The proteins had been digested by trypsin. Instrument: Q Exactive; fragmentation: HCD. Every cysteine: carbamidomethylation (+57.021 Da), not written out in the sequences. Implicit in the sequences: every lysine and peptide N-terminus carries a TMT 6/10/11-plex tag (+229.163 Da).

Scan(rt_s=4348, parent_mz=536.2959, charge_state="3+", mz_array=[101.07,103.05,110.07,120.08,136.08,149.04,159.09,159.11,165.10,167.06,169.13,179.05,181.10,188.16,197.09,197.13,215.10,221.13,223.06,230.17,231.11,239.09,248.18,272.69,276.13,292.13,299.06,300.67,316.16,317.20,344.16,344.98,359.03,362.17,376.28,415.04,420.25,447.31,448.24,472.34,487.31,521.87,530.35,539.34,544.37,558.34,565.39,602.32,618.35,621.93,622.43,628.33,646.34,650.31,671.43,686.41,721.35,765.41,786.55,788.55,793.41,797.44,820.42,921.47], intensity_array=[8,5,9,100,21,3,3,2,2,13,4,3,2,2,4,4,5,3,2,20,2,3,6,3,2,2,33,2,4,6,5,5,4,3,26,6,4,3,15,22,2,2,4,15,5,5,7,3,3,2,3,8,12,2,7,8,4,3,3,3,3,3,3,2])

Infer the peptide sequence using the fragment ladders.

With a charge of 3+, the precursor at m/z 536.2959 amounts to 1605.866 Da as a neutral molecule.

y ladder, read from the C-terminal end, beginning with water plus a proton (19.018):
y1 376.28: +357.26 = K(+229.16)
y2 539.34: +163.06 = Y
y3 686.41: +147.07 = F
Last y ion to whole peptide (MH+): 920.46 = an unresolved gap

Here is the b series, read from the N-terminus and starting from a proton (1.007):
b1 317.20: +316.19 = S with the terminal +229.16
b2 448.24: +131.04 = M
b4 646.34: +198.10 = tentatively P + T, order unknown
b5 793.41: +147.07 = F
b6 921.47: +128.06 = Q
From the final b ion to the whole peptide (MH+ minus water): 667.39 = an unresolved gap

Together the steps give SM<198.10>FQFYK, with each open stretch written as its mass.

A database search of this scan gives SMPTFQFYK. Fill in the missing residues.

- PT: calculated 198.100, observed 198.10
Peptide mass: 1605.863 Da (calculated).

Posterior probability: 0.99
Explained peaks: 376.28 y1 | 539.34 y2 | 686.41 y3 | 317.20 b1 | 448.24 b2 | 646.34 b4 | 793.41 b5 | 921.47 b6 | 797.44 y4-17 | 628.33 b4-18 | 420.25 a2 | 618.35 a4 | 765.41 a5 | 276.13 internal-FQ | 101.07 Q immonium | 120.08 F immonium | 136.08 Y immonium | 230.17 tag ion